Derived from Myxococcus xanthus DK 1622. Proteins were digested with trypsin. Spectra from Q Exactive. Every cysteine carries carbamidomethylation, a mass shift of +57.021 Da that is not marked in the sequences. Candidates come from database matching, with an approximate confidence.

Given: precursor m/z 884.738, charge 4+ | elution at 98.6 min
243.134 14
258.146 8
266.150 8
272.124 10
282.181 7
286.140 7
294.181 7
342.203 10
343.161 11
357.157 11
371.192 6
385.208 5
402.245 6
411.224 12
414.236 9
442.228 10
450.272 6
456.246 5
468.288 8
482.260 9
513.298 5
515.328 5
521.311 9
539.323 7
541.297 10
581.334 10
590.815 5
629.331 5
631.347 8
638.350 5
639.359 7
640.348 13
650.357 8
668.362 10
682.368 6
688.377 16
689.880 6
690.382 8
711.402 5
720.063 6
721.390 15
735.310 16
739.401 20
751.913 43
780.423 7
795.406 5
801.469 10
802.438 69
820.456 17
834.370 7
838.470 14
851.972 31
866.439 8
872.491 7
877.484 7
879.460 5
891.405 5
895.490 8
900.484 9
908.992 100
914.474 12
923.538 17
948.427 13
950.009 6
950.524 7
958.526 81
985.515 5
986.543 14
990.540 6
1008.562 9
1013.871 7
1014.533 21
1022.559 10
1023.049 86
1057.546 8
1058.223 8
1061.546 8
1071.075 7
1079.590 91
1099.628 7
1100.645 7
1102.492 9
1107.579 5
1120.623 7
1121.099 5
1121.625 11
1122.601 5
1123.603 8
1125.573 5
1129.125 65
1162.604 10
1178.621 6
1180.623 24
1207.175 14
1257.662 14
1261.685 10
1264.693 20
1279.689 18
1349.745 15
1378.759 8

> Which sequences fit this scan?
VGTPIAEAVGLDGVVLEVNVTPNRPDALSHLGVAR - secure

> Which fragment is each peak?
  908.99 y17^2
  1079.59 y20^2
  1023.05 y19^2
  958.53 y18^2
  802.44 y15^2
  1129.13 y21^2
  751.91 y14^2
  851.97 y16^2
  1180.62 b13
  1014.53 y19-NH3^2
  1264.69 y24^2
  739.40 b8
  1279.69 b14
  923.54 y9
  820.46 b9-H2O
  1349.75 y26^2
  721.39 b8-H2O
  838.47 b9
  1207.18 y23^2
  243.13 int LE
  411.22 int PIAE
  343.16 int EVN
  581.33 int PIAEAV
  1261.69 b14-H2O
  272.12 int AEA
  1162.60 b13-H2O
  442.23 int EVNV
  668.36 b7
  342.20 int VLE
  900.48 y17-NH3^2
  482.26 int PIAEA
  521.31 b6-H2O
  414.24 int VNVT
  1008.56 b11
  1123.60 b12
  468.29 b5
  895.49 b10
  1378.76 b15
  258.15 b3
  650.36 b7-H2O
  282.18 int PIA
  1120.62 y21-NH3^2
  1071.08 y20-NH3^2
  286.14 int GLD
  639.36 y18^3
  877.48 b10-H2O
  539.32 b6
  371.19 int AEAV
  950.01 y18-NH3^2
  402.25 y4
  682.37 y19^3
  720.06 y20^3
  450.27 b5-H2O
  385.21 int IAEA
  711.40 a8
  456.25 int LEVN
  515.33 y5

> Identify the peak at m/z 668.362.
At m/z 668.362: b7, corresponding to the first 7 residues (VGTPIAE), charge 1+.

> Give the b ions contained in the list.
b3, b5, b6, b7, b8, b9, b10, b11, b12, b13, b14 and b15.

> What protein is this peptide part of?
Phenylalanine--tRNA ligase beta subunit (pheT, Q1D6D9), residues 154 to 188.

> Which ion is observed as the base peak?
m/z 908.992, ion y17^2, the last 17 residues (NVTPNRPDALSHLGVAR), charge 2+.